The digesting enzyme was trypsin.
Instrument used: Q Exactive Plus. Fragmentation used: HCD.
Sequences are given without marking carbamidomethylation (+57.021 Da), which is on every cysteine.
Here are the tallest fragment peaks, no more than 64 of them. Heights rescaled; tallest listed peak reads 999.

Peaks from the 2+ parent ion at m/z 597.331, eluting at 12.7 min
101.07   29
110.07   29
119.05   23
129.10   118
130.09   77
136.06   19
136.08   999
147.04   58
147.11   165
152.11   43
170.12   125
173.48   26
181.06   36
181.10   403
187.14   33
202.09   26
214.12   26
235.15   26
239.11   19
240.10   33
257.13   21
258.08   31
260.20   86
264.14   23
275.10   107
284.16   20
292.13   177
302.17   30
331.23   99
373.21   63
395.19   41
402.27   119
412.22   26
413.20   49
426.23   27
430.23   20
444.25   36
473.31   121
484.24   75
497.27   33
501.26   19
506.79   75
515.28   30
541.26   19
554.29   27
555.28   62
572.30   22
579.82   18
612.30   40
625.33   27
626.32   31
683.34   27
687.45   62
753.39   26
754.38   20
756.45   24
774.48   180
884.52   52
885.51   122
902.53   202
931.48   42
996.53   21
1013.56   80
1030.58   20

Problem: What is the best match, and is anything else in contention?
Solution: YQQSK[hydroxyisobutyryl]AAALK (prob. 0.90)

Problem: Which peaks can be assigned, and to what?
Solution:
y1 +K	147.11
y2 +L	260.20
y3 +A	331.23
y4 +A	402.27
y5 +A	473.31
y6 +K[hydroxyisobutyryl]	687.45
y7 +S	774.48
y8 +Q	902.53
y9 +Q	1030.58
b2 +YQ	292.13
y1-18	129.10
y1-17	130.09
y8-18	884.52
y8-17	885.51
y9-17	1013.56
y9-18^2	506.79
b2-17	275.10
a2	264.14
internal AAA	214.12
internal QQ	257.13
internal SK[hydroxyisobutyryl]-18	284.16
internal SK[hydroxyisobutyryl]	302.17
internal SK[hydroxyisobutyryl]A	373.21
internal QSK[hydroxyisobutyryl]-18	412.22
internal QSK[hydroxyisobutyryl]	430.23
internal SK[hydroxyisobutyryl]AA	444.25
imm Q	101.07
imm Y	136.08

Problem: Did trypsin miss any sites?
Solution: The peptide contains none.

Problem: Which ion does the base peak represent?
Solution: The peak at m/z 136.08 is imm Y: the immonium ion of tyrosine.

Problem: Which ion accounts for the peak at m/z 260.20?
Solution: m/z 260.20 is y2: the last 2 residues (LK), charge 1+.

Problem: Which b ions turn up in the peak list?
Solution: b2.